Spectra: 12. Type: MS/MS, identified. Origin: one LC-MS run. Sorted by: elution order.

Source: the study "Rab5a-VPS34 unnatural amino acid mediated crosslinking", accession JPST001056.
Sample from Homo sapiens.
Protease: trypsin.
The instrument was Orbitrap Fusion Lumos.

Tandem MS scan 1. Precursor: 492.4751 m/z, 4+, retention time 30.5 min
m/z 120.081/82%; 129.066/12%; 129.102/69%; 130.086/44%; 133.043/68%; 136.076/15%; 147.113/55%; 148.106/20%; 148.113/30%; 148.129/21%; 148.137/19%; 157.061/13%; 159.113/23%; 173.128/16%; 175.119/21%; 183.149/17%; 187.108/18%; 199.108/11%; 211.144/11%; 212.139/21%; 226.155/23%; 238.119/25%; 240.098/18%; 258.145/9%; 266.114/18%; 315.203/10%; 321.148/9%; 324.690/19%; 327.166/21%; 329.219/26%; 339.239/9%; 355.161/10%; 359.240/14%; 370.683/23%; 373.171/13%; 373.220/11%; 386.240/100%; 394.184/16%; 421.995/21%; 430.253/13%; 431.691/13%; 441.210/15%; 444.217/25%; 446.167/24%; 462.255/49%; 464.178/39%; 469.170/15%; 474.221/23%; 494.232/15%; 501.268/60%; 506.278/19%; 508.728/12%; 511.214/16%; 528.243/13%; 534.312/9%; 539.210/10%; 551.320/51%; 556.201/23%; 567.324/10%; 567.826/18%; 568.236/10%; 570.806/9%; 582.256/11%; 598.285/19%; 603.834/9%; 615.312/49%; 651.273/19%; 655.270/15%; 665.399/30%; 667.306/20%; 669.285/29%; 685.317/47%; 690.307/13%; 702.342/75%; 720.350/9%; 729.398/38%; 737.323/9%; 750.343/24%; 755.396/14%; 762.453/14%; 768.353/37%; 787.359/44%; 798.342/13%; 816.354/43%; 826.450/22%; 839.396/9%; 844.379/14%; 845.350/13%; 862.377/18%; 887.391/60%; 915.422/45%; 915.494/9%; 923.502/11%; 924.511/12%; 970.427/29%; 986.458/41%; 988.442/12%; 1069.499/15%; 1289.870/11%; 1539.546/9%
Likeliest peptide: VSDEHSLFATC[+57.0215]SNDGTVK (90%)
Share of listed intensity explained: 39%
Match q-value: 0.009
Organism: Homo sapiens
Order taken from the database: V1-S2, D3-H5, T10-C11, S12-V17
Explained peaks:
120.081 imm. F
129.102 y1-H2O
130.086 y1-NH3
133.043 imm. C(cam)
147.113 y1
159.113 a2
187.108 b2
258.145 internal GTV
329.219 y3-H2O
373.171 internal DGTV
386.240 y4-H2O
431.691 y8-H2O++
469.170 internal SDEH
501.268 y5-H2O
568.236 b5
615.312 y6-H2O
655.270 b6
702.342 y7-H2O
720.350 y7
750.343 b7-H2O
768.353 b7
862.377 y8-H2O
915.422 b8
986.458 b9
1069.499 b10-H2O

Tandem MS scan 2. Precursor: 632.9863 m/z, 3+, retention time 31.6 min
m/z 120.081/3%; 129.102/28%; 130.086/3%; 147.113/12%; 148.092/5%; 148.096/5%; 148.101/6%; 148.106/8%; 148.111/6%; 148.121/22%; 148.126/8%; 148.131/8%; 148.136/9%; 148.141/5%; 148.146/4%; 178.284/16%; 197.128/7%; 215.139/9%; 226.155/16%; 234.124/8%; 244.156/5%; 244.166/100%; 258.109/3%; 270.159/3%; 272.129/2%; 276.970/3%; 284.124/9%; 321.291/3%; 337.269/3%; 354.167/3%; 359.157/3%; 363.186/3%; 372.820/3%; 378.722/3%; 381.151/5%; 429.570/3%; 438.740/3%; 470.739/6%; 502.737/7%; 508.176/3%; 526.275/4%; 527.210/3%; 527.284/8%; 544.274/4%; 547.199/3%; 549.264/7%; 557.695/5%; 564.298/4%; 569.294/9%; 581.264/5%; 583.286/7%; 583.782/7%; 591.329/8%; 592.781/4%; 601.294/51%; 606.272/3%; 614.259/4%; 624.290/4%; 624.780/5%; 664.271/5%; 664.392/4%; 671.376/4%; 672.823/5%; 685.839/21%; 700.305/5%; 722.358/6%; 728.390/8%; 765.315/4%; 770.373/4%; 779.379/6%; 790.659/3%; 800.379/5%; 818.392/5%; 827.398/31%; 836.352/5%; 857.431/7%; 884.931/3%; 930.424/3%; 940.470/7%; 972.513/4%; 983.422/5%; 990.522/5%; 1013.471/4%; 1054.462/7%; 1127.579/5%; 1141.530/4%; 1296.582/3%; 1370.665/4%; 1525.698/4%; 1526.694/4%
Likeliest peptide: KTQELAFATHQDPADPK (90%)
Share of listed intensity explained: 40%
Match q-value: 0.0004
Organism: Homo sapiens
Order taken from the database: T2-A6, F7-T9, Q11-D12, P13-D15
Explained peaks:
120.081 imm. F
129.102 y1-H2O
130.086 y1-NH3
147.113 y1
226.155 y2-H2O
244.166 y2
284.124 internal DPA
359.157 internal TQE
381.151 internal HQD
527.284 y5
564.298 b10++
624.290 y6-H2O
671.376 b6
685.839 b12++
770.373 y7
818.392 b15-H2O++
827.398 b15++
884.931 y16++
972.513 b9-H2O
990.522 b9
1127.579 b10
1370.665 b12

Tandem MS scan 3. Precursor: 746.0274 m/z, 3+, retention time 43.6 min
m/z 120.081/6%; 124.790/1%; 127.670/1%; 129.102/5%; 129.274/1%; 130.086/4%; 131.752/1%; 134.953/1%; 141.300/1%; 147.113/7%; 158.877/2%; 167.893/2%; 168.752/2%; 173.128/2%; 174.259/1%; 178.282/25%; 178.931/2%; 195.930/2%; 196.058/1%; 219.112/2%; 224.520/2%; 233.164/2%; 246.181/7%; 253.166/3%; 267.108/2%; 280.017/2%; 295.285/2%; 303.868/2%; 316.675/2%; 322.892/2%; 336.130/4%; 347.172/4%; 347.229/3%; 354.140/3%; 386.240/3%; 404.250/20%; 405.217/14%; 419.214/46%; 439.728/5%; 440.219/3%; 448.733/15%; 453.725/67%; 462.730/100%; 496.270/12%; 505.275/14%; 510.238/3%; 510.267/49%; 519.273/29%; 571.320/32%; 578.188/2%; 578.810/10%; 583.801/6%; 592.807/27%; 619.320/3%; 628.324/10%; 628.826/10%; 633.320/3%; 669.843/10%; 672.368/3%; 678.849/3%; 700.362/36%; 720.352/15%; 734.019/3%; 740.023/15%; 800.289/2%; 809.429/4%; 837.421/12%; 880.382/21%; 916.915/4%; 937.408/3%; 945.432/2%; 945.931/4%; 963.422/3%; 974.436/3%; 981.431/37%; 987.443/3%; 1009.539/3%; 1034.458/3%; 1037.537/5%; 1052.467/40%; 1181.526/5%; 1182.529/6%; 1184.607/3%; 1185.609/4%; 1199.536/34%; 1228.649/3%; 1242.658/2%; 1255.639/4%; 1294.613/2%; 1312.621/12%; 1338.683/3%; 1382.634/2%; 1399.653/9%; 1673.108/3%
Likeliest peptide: IRVSDEHSLFATC[+57.0215]SNDGTVK (99%)
Share of listed intensity explained: 82%
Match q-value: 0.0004
Organism: Homo sapiens
Order taken from the database: I1-D5
Explained peaks:
120.081 imm. F
129.102 y1-H2O
130.086 y1-NH3
147.113 y1
219.112 internal FA
246.181 y2
253.166 b2-NH3
267.108 internal EH
336.130 internal EHS-H2O
347.229 y3
354.140 internal EHS
386.240 y4-H2O
404.250 y4
419.214 b7++
453.725 b8-H2O++
462.730 b8++
510.267 b9-H2O++
519.273 y5
571.320 b5
583.801 b10-H2O++
592.807 b10++
619.320 b11-H2O++
628.324 b11++
628.826 b11++ M+1
633.320 y6
669.843 b12-H2O++
672.368 a6
678.849 b12++
700.362 b6
720.352 y7
740.023 parent-H2O+++
809.429 a7
837.421 b7
880.382 y8
916.915 b16++
945.432 b17++
945.931 b17++ M+1
963.422 y9-H2O
981.431 y9
987.443 b18-NH3++
1009.539 a9
1034.458 y10-H2O
1037.537 b9
1052.467 y10
1181.526 y11-H2O
1182.529 y11-H2O M+1
1184.607 b10
1185.609 b10 M+1
1199.536 y11
1255.639 b11
1294.613 y12-H2O
1312.621 y12
1338.683 b12-H2O
1382.634 y13-NH3
1399.653 y13

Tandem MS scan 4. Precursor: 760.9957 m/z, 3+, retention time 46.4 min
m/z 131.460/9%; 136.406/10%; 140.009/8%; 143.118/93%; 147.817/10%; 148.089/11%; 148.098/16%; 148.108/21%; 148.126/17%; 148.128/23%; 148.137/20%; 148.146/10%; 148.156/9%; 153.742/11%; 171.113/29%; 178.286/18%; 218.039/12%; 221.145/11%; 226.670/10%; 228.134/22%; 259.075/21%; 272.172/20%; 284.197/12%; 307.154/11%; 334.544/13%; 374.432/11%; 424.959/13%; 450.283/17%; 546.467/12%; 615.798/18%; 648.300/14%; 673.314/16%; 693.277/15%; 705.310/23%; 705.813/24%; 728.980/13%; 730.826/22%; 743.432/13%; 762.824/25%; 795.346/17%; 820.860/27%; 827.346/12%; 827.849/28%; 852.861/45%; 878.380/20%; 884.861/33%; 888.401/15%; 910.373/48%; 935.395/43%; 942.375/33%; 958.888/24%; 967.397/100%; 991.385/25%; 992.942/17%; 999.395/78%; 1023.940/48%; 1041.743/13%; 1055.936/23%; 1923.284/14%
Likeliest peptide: GIINDDEDDEDLM[+15.9949]M[+15.9949]ASGRPR (90%)
Share of listed intensity explained: 52%
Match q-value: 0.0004
Organism: Homo sapiens
Order taken from the database: G1-I2, D9-R18, P19-R20
Explained peaks:
143.118 a2
171.113 b2
272.172 y2
284.197 b3
673.314 y12-CH4SO++
705.310 y12++
705.813 y12++ M+1
730.826 y13-CH4SO++
762.824 y13++
795.346 y14-CH4SO++
827.346 y14++
852.861 y15-CH4SO++
884.861 y15++
910.373 y16-CH4SO++
942.375 y16++
967.397 y17-CH4SO++
999.395 y17++
1023.940 y18-CH4SO++
1055.936 y18++

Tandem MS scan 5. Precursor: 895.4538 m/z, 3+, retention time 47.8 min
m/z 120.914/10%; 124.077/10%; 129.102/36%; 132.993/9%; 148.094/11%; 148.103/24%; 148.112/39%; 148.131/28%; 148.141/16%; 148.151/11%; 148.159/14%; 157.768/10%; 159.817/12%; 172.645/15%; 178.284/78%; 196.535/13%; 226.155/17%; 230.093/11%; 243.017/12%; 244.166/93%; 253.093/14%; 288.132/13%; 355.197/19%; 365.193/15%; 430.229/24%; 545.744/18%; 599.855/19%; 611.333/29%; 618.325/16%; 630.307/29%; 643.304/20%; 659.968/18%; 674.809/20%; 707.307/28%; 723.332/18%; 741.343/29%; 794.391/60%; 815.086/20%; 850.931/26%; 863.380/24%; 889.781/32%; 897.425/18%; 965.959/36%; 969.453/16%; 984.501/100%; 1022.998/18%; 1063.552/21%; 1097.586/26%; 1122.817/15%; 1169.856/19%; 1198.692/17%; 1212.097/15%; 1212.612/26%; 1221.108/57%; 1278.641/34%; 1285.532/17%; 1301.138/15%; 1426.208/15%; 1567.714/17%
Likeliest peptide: KDLGNIIHNLC[+57.0215]GHDLPEKAEGEPK (90%)
Share of listed intensity explained: 46%
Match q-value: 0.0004
Organism: Homo sapiens
Order taken from the database: K1-I7, N9-H13, P16-K18, G21-E22, P23-K24
Explained peaks:
129.102 y1-H2O
226.155 y2-H2O
244.166 y2
253.093 internal HD
355.197 y3-H2O
365.193 internal IHN
430.229 y4
630.307 y6
794.391 b14++
850.931 b15++
889.781 parent-NH3+++
897.425 y16++
965.959 y17++
984.501 y9
1063.552 b19++
1097.586 y10
1212.097 b22-H2O++
1212.612 y11
1221.108 b22++

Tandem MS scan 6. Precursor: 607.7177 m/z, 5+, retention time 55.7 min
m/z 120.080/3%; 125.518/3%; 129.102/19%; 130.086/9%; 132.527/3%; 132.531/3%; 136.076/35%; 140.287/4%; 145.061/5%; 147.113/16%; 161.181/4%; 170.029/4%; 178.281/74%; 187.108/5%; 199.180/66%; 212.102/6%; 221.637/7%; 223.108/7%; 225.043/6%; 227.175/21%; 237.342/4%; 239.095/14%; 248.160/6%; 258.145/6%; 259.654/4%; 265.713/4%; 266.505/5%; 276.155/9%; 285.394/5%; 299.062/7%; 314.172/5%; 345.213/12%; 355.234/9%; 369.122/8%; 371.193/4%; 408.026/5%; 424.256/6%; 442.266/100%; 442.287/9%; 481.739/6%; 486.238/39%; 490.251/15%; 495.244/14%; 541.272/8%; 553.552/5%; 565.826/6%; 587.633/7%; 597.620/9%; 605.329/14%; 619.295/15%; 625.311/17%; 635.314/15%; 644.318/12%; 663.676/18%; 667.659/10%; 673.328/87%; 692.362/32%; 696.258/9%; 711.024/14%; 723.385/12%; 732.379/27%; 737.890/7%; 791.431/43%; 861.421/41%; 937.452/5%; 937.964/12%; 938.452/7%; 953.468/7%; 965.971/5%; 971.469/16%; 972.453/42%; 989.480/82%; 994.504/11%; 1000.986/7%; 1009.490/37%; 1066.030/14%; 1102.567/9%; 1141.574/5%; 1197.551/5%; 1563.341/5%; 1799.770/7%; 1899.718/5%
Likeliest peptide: SGPSDHDLKPNAATRDQLNIIVSYPPTK (99%)
Share of listed intensity explained: 38%
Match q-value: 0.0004
Organism: Homo sapiens
Order taken from the database: S1-G2, P3-D7, L8-Q17
Explained peaks:
129.102 y1-H2O
130.086 y1-NH3
136.076 imm. Y
145.061 b2
147.113 y1
221.637 y4++
248.160 y2
345.213 y3
424.256 y4-H2O
442.266 y4
597.620 b17+++
605.329 y5
635.314 b18+++
673.328 b19+++
692.362 y6
696.258 b7
711.024 b20+++
791.431 y7
1009.490 b19++
1066.030 b20++

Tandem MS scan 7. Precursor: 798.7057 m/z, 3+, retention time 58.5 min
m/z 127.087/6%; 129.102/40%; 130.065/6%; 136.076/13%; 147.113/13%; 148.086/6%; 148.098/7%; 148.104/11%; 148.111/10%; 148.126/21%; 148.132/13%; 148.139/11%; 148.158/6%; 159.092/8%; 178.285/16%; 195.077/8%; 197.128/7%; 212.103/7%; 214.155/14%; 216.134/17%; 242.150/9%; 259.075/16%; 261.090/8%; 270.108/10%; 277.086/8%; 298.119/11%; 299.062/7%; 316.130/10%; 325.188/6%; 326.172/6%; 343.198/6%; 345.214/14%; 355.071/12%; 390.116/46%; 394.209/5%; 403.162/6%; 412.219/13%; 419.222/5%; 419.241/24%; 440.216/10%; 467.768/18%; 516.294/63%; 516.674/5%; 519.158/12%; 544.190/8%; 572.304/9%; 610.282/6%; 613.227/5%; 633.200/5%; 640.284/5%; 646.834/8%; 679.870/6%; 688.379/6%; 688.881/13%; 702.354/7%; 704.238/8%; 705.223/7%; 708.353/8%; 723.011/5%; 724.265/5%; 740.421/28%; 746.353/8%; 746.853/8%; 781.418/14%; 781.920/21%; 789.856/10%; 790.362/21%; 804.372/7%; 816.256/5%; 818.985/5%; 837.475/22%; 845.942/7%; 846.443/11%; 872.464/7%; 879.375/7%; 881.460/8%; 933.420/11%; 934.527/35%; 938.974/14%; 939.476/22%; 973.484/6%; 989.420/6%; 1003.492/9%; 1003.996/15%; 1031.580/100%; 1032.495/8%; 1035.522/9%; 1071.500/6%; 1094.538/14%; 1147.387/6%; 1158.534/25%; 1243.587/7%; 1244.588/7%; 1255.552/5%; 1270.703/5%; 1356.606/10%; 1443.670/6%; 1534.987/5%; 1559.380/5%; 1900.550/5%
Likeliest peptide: [-17.0265]-QM[+15.9949]MENAEWESKPPPPGWRPK (90%); [-17.0265]-QMM[+15.9949]ENAEWESKPPPPGWRPK (5%)
Share of listed intensity explained: 44%
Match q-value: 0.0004
Organism: Homo sapiens
Order taken from the database: Q1-M2, E9-K11, P15-P19
Explained peaks, taking the likeliest candidate:
129.102 y1-H2O
147.113 y1
159.092 imm. W
195.077 b2-CH4SO
259.075 b2
390.116 b3
403.162 internal WES
419.241 y7++
467.768 y8++
516.294 y9++
519.158 b4
633.200 b5
679.870 y12-NH3++
688.379 y12++
704.238 b6
740.421 y6
781.418 y13++
781.920 y13++ M+1
816.256 b7-NH3
837.475 y7
845.942 y14++
846.443 y14++ M+1
881.460 y15++
934.527 y8
989.420 b17-NH3++
1031.580 y9

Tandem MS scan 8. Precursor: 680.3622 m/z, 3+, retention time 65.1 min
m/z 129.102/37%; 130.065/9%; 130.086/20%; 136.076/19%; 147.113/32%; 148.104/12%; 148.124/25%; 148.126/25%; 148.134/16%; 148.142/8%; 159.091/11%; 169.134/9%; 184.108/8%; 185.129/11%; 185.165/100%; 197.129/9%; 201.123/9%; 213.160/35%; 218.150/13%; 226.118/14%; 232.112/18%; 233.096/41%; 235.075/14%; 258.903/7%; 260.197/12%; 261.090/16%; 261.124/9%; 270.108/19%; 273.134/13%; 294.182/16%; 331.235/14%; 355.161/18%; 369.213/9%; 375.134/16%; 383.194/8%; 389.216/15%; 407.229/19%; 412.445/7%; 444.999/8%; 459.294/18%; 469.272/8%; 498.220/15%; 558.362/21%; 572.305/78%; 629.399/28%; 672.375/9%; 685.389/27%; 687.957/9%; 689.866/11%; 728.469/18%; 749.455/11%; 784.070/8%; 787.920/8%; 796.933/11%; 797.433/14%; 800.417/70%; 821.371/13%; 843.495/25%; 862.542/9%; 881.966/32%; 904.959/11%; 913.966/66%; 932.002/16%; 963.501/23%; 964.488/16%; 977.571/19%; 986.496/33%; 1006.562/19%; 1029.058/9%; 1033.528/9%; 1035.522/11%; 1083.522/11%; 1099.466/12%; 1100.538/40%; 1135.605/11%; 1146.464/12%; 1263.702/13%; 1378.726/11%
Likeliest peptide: IVSM[+15.9949]TLDKEYDVAVQAIK (99%)
Share of listed intensity explained: 42%
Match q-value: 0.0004
Organism: Homo sapiens
Order taken from the database: S3-M4, T5-L6
Explained peaks:
129.102 y1-H2O
130.086 y1-NH3
136.076 imm. Y
147.113 y1
185.165 a2
213.160 b2
260.197 y2
331.235 y3
459.294 y4
558.362 y5
629.399 y6
689.866 y12++
728.469 y7
787.920 y14-H2O++
796.933 y14++
797.433 y14++ M+1
843.495 y8
881.966 y16-CH4SO++
904.959 y16-H2O++
913.966 y16++
963.501 y17++
1006.562 y9
1033.528 b9
1135.605 y10
1263.702 y11
1378.726 y12

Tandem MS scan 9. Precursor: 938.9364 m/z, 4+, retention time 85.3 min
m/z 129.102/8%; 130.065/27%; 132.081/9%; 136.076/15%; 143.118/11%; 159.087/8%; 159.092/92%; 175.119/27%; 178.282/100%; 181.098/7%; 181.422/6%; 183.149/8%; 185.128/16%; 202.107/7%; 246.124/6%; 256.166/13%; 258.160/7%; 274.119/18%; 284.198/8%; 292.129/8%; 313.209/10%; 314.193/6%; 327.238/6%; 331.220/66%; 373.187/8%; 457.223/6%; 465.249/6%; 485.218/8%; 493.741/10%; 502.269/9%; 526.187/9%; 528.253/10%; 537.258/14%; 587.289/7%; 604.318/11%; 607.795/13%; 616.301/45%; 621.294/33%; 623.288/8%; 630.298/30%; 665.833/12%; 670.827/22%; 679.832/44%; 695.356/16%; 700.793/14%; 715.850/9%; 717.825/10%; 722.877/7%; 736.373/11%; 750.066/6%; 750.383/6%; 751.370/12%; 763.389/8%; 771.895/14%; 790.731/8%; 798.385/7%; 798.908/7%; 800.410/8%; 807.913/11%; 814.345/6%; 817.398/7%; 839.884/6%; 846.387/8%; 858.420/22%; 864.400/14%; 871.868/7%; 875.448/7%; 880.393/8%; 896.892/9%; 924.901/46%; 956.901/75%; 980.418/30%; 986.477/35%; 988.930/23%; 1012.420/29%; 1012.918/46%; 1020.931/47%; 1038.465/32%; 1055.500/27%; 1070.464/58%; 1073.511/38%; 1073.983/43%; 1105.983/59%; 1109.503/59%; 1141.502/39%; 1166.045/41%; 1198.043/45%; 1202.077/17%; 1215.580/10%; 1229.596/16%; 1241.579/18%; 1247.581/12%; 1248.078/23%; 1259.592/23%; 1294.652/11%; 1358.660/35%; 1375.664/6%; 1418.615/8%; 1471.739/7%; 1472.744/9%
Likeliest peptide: LSM[+15.9949]HPLYQSWVIAAVQGNNEVSM[+15.9949]WDMETGDRR (85%); LSM[+15.9949]HPLYQSWVIAAVQGNNEVSMWDM[+15.9949]ETGDRR (15%)
Share of listed intensity explained: 74%
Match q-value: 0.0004
Organism: Homo sapiens
Order taken from the database: L1-H4, P5-L6, G17-N19, E20-D25, M26-E27, T28-D30
Explained peaks, taking the likeliest candidate:
136.076 imm. Y
159.092 imm. W
175.119 y1
185.128 internal IA
246.124 internal SW-CO
256.166 internal IAA
274.119 internal SW
284.198 internal VIA
292.129 internal YQ
313.209 y2-H2O
314.193 y2-NH3
331.220 y2
373.187 internal SWV
457.223 a4
485.218 b4
493.741 b8++
502.269 internal PLYQ
528.253 b9-H2O++
537.258 b9++
587.289 y5-NH3
604.318 y5
621.294 b10-H2O++
630.298 b10++
670.827 b11-H2O++
679.832 b11++
695.356 b6
736.373 b12++
771.895 b13++
814.345 y13++
846.387 y7-H2O
858.420 b7
864.400 y7
924.901 y16-CH4SO++
956.901 y16++
986.477 b8
988.930 y17-CH4SO++
1012.420 y17-NH3++
1012.918 y17-NH3++ M+1
1020.931 y17++
1038.465 y18-CH4SO++
1055.500 b9-H2O
1070.464 y18++
1073.511 b9
1073.983 y19-CH4SO++
1105.983 y19++
1109.503 y20-CH4SO++
1141.502 y20++
1166.045 y21-CH4SO++
1198.043 y21++
1215.580 y22-CH4SO++
1241.579 b10-H2O
1247.581 y22++
1248.078 y22++ M+1
1259.592 b10
1294.652 b11-CH4SO
1358.660 b11
1471.739 b12
1472.744 b12 M+1

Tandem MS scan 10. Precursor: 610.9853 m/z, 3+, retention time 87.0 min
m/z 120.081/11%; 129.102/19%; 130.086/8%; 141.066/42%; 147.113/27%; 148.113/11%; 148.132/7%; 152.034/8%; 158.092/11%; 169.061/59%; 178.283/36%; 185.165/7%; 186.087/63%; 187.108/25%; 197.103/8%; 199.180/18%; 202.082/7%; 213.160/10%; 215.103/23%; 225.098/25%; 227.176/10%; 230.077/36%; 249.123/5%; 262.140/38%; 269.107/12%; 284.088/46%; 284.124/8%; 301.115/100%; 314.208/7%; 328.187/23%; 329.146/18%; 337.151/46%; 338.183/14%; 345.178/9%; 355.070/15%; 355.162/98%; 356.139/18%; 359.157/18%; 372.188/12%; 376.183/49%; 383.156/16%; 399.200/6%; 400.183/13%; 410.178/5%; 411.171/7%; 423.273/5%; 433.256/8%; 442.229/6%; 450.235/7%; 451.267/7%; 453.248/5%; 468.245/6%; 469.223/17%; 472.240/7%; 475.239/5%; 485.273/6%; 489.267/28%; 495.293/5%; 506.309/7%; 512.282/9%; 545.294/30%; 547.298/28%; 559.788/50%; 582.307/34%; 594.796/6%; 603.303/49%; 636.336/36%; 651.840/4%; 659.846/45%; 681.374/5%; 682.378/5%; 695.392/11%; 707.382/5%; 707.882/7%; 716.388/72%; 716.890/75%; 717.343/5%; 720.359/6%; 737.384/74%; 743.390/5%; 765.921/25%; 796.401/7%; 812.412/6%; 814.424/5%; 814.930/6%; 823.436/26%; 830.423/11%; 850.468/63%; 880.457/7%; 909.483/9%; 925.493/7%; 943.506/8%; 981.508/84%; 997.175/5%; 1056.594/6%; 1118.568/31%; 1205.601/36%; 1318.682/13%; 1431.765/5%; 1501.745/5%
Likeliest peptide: ANDVLLSHMITFLNDK (99%)
Share of listed intensity explained: 74%
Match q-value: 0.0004
Organism: Homo sapiens
Order taken from the database: none
Explained peaks:
120.081 imm. F
129.102 y1-H2O
130.086 y1-NH3
147.113 y1
158.092 a2
169.061 b2-NH3
185.165 internal VL-CO
186.087 b2
187.108 internal DV-CO
197.103 internal SH-CO
199.180 internal LL-CO
202.082 internal ND-CO
213.160 internal VL
215.103 internal DV
225.098 internal SH
227.176 internal LL
230.077 internal ND
249.123 internal TF
262.140 y2
269.107 internal HM
284.088 b3-NH3
301.115 b3
314.208 internal LLS
328.187 internal DVL
329.146 internal NDV
338.183 internal LSH
356.139 internal SHM
359.157 y3-NH3
372.188 a4
376.183 y3
383.156 b4-NH3
400.183 b4
442.229 internal NDVL
451.267 internal LLSH
469.223 internal LSHM
472.240 y4-NH3
489.267 y4
559.788 y9++
594.796 y10-NH3++
603.303 y10++
636.336 y5
659.846 y11++
707.382 y12-H2O++
707.882 y12-H2O++ M+1
716.388 y12++
716.890 y12++ M+1
720.359 y6-NH3
737.384 y6
765.921 y13++
814.424 y14-H2O++
814.930 y14-H2O++ M+1
823.436 y14++
850.468 y7
880.457 y15++
981.508 y8
1118.568 y9
1205.601 y10
1318.682 y11
1431.765 y12

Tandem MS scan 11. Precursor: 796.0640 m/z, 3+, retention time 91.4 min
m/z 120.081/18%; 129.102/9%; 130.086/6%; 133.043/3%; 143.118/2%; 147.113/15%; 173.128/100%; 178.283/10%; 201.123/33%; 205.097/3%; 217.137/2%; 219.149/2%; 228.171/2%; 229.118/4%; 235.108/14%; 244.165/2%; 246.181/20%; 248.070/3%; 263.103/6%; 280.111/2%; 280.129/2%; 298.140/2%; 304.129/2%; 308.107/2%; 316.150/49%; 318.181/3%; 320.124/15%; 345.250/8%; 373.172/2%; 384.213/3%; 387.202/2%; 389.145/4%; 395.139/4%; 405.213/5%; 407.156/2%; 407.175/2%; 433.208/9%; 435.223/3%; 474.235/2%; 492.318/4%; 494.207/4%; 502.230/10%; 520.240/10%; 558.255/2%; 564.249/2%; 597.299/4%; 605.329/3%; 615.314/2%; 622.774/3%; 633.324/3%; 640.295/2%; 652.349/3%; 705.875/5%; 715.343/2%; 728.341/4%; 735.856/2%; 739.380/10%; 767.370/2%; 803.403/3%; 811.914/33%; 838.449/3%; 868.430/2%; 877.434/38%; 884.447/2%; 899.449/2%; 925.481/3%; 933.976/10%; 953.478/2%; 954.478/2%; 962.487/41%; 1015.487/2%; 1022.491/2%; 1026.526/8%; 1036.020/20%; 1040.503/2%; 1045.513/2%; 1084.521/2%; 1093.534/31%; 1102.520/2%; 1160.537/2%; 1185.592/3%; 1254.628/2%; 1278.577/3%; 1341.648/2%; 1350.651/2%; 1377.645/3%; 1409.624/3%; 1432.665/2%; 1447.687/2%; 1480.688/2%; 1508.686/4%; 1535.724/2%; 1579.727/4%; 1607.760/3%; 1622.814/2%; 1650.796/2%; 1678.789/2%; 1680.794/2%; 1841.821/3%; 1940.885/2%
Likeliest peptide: SLDFGIMPDRLDTSVSC[+57.0215]FVVK (99%)
Share of listed intensity explained: 83%
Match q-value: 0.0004
Organism: Homo sapiens
Order taken from the database: S1-L2, P8-D9, L11-D12
Explained peaks:
120.081 imm. F
129.102 y1-H2O
130.086 y1-NH3
133.043 imm. C(cam)
147.113 y1
173.128 y3++
201.123 b2
205.097 internal FG
228.171 y2-H2O
229.118 internal LD
235.108 internal DF-CO
246.181 y2
248.070 internal SC[+57.0215]
263.103 internal DF
280.111 internal C[+57.0215]F-CO
298.140 b3-H2O
308.107 internal C[+57.0215]F
316.150 b3
318.181 internal FGI
320.124 internal DFG
345.250 y3
395.139 internal SC[+57.0215]F
407.175 internal C[+57.0215]FV
433.208 internal LDFG
492.318 y4
494.207 internal VSC[+57.0215]F
502.230 b5-H2O
520.240 b5
597.299 internal PDRLD
605.329 a6
615.314 b6-H2O
633.324 b6
652.349 y5
705.875 y12++
739.380 y6
803.403 y14-NH3++
811.914 y14++
838.449 y7
868.430 y15-H2O++
877.434 y15++
925.481 y8
933.976 y16++
953.478 y17-H2O++
962.487 y17++
1026.526 y9
1036.020 y18++
1084.521 y19-H2O++
1093.534 y19++
1254.628 y11
1622.814 y14

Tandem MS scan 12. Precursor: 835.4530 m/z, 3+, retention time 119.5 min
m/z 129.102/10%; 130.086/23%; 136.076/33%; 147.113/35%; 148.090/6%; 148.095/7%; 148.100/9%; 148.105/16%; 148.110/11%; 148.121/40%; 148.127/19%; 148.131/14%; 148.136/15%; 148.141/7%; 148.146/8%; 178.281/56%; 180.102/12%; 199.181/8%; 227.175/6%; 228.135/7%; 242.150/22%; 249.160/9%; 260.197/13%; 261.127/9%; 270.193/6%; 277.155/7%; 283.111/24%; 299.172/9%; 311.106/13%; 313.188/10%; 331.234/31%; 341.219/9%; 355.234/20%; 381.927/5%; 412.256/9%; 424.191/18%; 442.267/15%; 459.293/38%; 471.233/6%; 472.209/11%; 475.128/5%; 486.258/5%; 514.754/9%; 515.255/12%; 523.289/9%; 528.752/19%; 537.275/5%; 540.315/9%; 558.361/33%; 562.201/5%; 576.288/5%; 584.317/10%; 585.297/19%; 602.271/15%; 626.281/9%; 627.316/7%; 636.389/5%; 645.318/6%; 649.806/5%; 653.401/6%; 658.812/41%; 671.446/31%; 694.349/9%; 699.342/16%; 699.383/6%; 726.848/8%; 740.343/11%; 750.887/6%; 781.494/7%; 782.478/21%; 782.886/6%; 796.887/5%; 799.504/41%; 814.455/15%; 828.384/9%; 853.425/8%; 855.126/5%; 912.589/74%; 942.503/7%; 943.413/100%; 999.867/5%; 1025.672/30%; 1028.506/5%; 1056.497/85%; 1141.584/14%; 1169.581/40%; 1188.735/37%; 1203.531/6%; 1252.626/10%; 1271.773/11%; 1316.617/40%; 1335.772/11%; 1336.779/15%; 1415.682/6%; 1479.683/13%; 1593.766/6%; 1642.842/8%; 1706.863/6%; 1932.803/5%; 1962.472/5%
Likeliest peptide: LRQADDEDLLM[+15.9949]YLLQLVQALK (99%)
Share of listed intensity explained: 73%
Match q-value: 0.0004
Organism: Homo sapiens
Order taken from the database: L1-R2, Q3-D5
Explained peaks:
129.102 y1-H2O
130.086 y1-NH3
136.076 imm. Y
147.113 y1
199.181 internal LL-CO
227.175 internal LL
228.135 internal VQ
242.150 internal LQ
249.160 internal YL-CO
260.197 y2
261.127 internal LM[+15.9949]
270.193 b2
277.155 internal YL
283.111 internal M[+15.9949]Y-CO
299.172 internal VQA
311.106 internal M[+15.9949]Y
313.188 internal QAL
331.234 y3
341.219 internal QLV
355.234 internal LLQ
412.256 internal LVQA
424.191 internal LM[+15.9949]Y
442.267 y4-NH3
459.293 y4
471.233 internal RQAD
472.209 b8++
475.128 internal DDED
528.752 b9++
537.275 internal LLM[+15.9949]Y
558.361 y5
576.288 b10-H2O++
584.317 b5
585.297 b10++
649.806 b11-H2O++
658.812 b11++
671.446 y6
699.342 b6
740.343 b12++
782.478 y7-NH3
796.887 b13++
799.504 y7
828.384 b7
853.425 b14++
912.589 y8
943.413 b8
1025.672 y9
1028.506 a9
1056.497 b9
1141.584 a10
1169.581 b10
1188.735 y10
1252.626 b11-CH4SO
1271.773 y11-CH4SO
1316.617 b11
1335.772 y11
1336.779 y11 M+1
1415.682 b12-CH4SO
1479.683 b12